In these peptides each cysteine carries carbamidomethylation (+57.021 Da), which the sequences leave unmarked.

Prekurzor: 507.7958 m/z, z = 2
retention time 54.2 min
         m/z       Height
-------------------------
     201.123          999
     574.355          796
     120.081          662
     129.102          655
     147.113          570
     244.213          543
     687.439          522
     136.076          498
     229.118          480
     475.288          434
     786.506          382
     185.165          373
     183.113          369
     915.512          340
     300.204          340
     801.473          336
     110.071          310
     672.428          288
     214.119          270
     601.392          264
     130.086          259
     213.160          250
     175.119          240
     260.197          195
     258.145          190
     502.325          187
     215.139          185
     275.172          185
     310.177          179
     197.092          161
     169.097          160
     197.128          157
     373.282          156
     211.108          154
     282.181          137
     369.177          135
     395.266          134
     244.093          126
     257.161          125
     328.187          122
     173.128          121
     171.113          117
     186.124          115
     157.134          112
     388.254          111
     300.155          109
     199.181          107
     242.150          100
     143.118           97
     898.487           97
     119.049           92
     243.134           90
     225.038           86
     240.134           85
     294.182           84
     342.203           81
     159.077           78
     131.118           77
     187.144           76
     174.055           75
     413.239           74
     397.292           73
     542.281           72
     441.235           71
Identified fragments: 147.113 [y1 +K]; 260.197 [y2 +L]; 373.282 [y3 +L]; 502.325 [y4 +E]; 601.392 [y5 +V]; 672.428 [y6 +A]; 801.473 [y7 +E]; 915.512 [y8 +N]; 214.119 [b2 +VN]; 129.102 [y1-H2O]; 130.086 [y1-NH3]; 898.487 [y8-NH3]; 197.092 [b2-NH3]; 186.124 [a2]; 300.155 [EAV internal]; 342.203 [VEL internal]; 413.239 [AVEL internal]
Assignment: VNEAVELLK
Confidence: 99%
Intensity explained: 28%
Cleavages seen: 8 of 8
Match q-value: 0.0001
Protein match: TLDc domain-containing protein (EHI_161020, C4M2R9)
Stretches of unproven order: none
Likely interfering peptide: EVVIVSLQK [z=2] - 229.118 [b2]; 275.172 [y2]; 328.187 [b3]; 388.254 [y3]; 475.288 [y4]; 574.355 [y5]; 687.439 [y6]; 786.506 [y7]

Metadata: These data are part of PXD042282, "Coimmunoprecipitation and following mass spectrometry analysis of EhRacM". Biological source: Entamoeba histolytica HM-1:IMSS. Enzyme: trypsin. MS/MS acquired on Orbitrap Fusion Lumos.